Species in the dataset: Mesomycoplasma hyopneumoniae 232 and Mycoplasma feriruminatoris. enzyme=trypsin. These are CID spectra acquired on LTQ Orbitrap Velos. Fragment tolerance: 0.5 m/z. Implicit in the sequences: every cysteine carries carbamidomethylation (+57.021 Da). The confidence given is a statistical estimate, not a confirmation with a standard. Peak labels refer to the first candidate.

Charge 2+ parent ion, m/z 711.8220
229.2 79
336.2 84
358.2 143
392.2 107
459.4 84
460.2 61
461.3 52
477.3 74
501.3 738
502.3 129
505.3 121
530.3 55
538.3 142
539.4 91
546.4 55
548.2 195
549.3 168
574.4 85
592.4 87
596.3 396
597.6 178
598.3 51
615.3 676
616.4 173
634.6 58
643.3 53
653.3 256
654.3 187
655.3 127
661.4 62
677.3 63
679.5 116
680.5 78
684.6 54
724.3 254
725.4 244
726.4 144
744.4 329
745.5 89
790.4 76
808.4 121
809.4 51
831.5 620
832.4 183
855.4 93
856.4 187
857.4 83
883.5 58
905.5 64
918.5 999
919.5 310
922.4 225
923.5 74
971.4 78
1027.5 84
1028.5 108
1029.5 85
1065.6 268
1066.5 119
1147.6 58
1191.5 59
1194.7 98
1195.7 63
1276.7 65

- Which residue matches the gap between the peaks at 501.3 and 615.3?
  The match is asparagine (N): gap 114.0, residue mass 114.0.

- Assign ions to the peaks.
  918.5 is y8, 501.3 is y4, 615.3 is y5, 831.5 is y7, 744.4 is y6, 919.5 is y8 iso1, 1065.6 is y9, 922.4 is b8, 832.4 is y7 iso1, 616.4 is y5 iso1, 358.2 is b3, 502.3 is y4 iso1, 808.4 is b7, 505.3 is b4, 1066.5 is y9 iso1, 679.5 is b6, 1194.7 is y10, 745.5 is y6 iso1, 592.4 is b5, 574.4 is b5-H2O, 229.2 is b2, 790.4 is b7-H2O, 923.5 is b8 iso1, 477.3 is a4, 1276.7 is b11, 905.5 is b8-NH3, 1195.7 is y10 iso1, 661.4 is b6-H2O, 1147.6 is b10, 809.4 is b7 iso1

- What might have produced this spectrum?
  {"IDEFSSENPQEK": "99%"}

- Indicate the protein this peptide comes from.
  P95 outer membrane protein (P95, Q601C2, Mesomycoplasma hyopneumoniae), residues 333 to 344.

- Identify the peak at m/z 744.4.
  The signal at m/z 744.4 is annotated y6: the last 6 residues (ENPQEK), charge 1+.

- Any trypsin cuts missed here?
  There are none.